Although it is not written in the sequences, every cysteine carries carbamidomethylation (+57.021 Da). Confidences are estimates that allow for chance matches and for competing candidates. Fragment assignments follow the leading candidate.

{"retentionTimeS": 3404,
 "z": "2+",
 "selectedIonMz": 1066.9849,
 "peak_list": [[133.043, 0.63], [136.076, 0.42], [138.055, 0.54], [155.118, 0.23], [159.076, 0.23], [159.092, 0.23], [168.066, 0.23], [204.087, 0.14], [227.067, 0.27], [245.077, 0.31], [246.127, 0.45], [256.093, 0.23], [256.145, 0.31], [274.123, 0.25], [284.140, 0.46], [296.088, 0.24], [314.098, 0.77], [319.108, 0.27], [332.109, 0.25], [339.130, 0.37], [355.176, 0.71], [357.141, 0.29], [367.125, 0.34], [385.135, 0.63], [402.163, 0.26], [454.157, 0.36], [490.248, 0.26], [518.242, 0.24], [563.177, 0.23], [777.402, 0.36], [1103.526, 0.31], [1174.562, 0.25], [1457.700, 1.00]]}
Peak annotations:
| m/z | ion |
|---|---|
| 490.25 | y4+ |
| 777.40 | y7+ |
| 1103.53 | y9+ |
| 1174.56 | y10+ |
| 1457.70 | y12+ |
| 245.08 | b2+ |
| 332.11 | b3+ |
| 563.18 | b5+ |
| 227.07 | b2-H2O+ |
| 314.10 | b3-H2O+ |
| 385.14 | b4-H2O+ |
| 159.08 | SA internal |
| 246.13 | CI-CO internal |
| 256.15 | PW-CO internal |
| 274.12 | CI internal |
| 284.14 | PW internal |
| 319.11 | SAC internal |
| 355.18 | PWA internal |
| 518.24 | PWAY internal |
| 133.04 | immonium C(cam) |
| 136.08 | immonium Y |
| 159.09 | immonium W |
Call: EDSACIPWAYYSTVDQ[Deamidated]VK
P(correct): 0.85
Other candidates: something else, probability 0.15
Mods: deamidation on Q16
Molecular formula: C95H137N21O33S
Monoisotopic mass: 2131.9408 Da
Matched intensity: 73%
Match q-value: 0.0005
Protein match: Ceruloplasmin (CP, F6PQ46)
Precursor neutral mass: 2131.955 Da
Residues the ladder does not order: E1-D2, A4-C5, P7-W8, S12-V14, D15-K18

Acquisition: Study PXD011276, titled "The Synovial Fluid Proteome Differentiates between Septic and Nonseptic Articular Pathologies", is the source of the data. The sample under study is from Equus caballus. Experimental condition: material: synovial fluid; health: osteochondrosis; extract: ProteoMiner low-abundance protein enrichment, on-bead tryptic digest. Peptides were produced with trypsin as the protease. Acquisition was done on Q Exactive.